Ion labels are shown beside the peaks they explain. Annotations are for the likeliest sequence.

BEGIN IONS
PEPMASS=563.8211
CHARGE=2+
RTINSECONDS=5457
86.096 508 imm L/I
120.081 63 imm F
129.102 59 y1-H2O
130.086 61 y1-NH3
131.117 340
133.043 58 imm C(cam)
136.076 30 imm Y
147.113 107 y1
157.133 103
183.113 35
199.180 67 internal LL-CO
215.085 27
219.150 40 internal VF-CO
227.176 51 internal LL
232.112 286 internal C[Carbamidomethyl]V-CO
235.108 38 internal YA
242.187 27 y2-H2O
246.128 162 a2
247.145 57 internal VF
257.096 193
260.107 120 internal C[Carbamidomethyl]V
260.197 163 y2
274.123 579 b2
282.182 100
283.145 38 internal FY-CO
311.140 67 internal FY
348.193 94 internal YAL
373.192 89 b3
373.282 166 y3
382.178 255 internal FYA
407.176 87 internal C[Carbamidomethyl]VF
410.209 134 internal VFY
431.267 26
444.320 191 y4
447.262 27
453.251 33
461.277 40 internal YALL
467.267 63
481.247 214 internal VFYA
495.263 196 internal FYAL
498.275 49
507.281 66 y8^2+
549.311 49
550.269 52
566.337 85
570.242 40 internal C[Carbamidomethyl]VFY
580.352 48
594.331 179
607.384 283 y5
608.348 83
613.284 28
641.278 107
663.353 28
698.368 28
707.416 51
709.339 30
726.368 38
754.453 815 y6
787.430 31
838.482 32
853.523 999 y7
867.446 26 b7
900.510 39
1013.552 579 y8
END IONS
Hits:
* IC[Carbamidomethyl]VFYALLK | 0.99
Modifications: carbamidomethylation on C2
Formula: C55H87N11O12S
Error: +1.8 ppm
Explained intensity: 78%
Cleavages seen: 8 of 8
Protein's organism: Pisum sativum
Observed mass: 1125.628 Da
Order taken from the database: none

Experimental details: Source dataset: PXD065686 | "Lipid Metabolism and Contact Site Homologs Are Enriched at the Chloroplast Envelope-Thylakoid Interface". The biological material was derived from Lathyrus oleraceus. The digesting enzyme was trypsin. Mass spectrometer used: Orbitrap Eclipse.